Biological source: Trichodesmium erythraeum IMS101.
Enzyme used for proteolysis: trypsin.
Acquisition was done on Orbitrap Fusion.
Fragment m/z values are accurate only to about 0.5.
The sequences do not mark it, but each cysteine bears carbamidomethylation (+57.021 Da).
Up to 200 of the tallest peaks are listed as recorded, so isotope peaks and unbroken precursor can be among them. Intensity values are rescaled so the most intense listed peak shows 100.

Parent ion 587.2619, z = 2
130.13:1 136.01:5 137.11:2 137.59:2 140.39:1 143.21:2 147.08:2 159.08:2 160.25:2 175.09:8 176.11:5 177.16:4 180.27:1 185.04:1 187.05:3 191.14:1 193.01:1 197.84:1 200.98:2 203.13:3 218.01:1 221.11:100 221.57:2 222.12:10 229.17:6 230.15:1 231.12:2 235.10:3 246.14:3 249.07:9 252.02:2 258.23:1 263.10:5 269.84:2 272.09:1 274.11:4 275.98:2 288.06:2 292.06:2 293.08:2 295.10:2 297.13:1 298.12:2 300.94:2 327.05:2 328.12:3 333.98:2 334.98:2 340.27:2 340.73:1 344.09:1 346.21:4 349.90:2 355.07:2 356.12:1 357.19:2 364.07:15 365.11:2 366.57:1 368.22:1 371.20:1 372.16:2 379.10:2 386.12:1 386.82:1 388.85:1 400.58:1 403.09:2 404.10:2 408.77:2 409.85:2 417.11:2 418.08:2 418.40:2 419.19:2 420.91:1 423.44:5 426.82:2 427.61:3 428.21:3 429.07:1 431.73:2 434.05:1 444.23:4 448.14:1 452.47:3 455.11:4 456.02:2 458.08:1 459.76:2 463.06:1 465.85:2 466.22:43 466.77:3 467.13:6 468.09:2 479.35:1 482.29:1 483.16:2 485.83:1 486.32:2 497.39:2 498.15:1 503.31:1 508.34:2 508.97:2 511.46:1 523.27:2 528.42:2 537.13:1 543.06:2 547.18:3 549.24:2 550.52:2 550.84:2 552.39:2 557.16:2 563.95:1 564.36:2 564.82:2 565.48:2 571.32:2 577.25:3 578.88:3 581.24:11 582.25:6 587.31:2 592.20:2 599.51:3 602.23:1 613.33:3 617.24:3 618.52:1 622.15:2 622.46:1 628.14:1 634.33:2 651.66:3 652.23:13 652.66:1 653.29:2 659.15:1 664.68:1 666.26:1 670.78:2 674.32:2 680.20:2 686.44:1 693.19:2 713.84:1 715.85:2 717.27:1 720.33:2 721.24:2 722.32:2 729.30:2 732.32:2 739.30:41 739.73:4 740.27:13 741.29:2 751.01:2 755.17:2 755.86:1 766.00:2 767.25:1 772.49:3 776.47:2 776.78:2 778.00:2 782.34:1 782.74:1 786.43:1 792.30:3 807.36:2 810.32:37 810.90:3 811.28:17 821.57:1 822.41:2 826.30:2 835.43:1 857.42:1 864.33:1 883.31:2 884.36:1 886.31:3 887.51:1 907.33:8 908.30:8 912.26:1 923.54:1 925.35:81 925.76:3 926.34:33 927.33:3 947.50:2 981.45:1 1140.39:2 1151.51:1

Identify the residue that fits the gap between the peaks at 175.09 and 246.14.
Spacing 71.05 -> alanine (A), residue mass 71.04.

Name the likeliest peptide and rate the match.
TFDASADGYAR
Probability correct: 99%
Could also be: nothing close

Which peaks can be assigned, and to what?
221.11 (a2) | 925.35 (y9) | 466.22 (y4) | 739.30 (y7) | 810.32 (y8) | 364.07 (b3) | 652.23 (y6) | 581.24 (y5) | 249.07 (b2) | 908.30 (y9-NH3) | 907.33 (y9-H2O) | 175.09 (y1) | 229.17 (y2-NH3) | 582.25 (y5 isotope) | 136.01 (Y immonium) | 246.14 (y2) | 792.30 (y8-H2O) | 680.20 (a7) | 231.12 (b2-H2O) | 634.33 (y6-H2O) | 722.32 (y7-NH3) | 365.11 (b3 isotope)

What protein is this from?
Beta-ketoacyl synthase (Tery_3822, Q10Y08), residues 263 to 273.